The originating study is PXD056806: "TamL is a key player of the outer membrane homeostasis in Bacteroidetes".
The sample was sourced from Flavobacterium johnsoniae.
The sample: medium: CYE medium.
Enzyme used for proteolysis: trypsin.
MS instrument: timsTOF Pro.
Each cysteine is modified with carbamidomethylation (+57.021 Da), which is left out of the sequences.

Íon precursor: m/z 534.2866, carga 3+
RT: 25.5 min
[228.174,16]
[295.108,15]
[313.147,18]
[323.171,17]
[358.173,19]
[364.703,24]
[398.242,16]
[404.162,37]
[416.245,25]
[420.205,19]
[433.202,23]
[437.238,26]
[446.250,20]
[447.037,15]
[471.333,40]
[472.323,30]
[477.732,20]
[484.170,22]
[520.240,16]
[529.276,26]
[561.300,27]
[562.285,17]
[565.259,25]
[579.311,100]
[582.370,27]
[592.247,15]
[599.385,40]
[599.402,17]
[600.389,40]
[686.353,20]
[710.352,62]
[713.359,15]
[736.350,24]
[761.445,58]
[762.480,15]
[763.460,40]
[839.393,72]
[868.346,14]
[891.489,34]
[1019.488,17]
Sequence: KTVSYMEYQVKPK
Match confidence: 99%
Other candidates: none
Chemical formula: C73H117N17O21S; Intensity explained: 49%; Bonds covered: 7 of 12; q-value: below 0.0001; Source protein: Amino acid/amide ABC transporter substrate-binding protein, HAAT family (SAMN05444388_105126, A0A1M5NUA1); Residues: 232-244; Taxon: Flavobacterium johnsoniae; Precursor neutral mass: 1599.838 Da; Residues whose order the peaks leave open: K1-T2, V3-S4, V10-K13
Marked peaks:
471.333 y4
599.385 y5
891.489 y7
446.250 y7^2+
686.353 y11^2+
416.245 b4
579.311 b5
710.352 b6
839.393 b7
420.205 b7^2+
437.238 y7-H2O^2+
398.242 b4-H2O
561.300 b5-H2O
562.285 b5-NH3
295.108 int(YM)
520.240 int(EYQV)